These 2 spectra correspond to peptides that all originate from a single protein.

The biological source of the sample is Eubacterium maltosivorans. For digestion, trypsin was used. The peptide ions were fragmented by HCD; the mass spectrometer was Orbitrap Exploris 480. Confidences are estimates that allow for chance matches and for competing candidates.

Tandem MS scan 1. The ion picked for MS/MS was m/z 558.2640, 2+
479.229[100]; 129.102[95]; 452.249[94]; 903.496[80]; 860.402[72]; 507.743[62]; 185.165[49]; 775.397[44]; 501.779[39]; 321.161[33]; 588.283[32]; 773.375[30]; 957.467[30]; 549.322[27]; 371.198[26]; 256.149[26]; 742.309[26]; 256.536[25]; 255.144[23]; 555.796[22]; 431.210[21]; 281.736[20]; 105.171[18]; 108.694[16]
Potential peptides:
1. TGPSGQHFER, 99%
Explained peaks: 479.229 [y8(2+)]; 507.743 [y9(2+)]; 588.283 [y4]; 773.375 [y6]; 860.402 [y7]; 957.467 [y8]

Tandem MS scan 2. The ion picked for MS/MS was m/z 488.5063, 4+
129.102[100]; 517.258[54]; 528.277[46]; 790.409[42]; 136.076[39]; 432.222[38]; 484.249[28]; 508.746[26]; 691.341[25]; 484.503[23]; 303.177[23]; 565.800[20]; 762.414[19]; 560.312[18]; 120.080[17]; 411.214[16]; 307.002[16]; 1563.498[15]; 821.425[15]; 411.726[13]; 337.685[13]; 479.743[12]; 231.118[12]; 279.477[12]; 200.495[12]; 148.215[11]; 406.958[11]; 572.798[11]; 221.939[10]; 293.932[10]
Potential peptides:
1. RLEEYVKPDFNKEQR, 99%
Explained peaks: 120.080 [imm F]; 136.076 [imm Y]; 303.177 [y2]; 337.685 [y5(2+)]; 411.214 [y6(2+)]; 432.222 [y3]; 484.249 [p-17(4+)]; 484.503 [p-17(4+) 13C]; 508.746 [y8-17(2+)]; 517.258 [y8(2+)]; 528.277 [b4]; 560.312 [y4]; 565.800 [b9(2+)]; 572.798 [y9-17(2+)]; 691.341 [b5]; 762.414 [a6]; 790.409 [b6]; 821.425 [y6]

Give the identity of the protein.
Trimethylamine methyltransferase (CPZ25_006305, A0A4P9C6L3).

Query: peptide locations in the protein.
TGPSGQHFER (391-400), RLEEYVKPDFNKEQR (442-456).

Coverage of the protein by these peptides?
Of the 468 residues in the protein, the peptides cover 25, or 5%.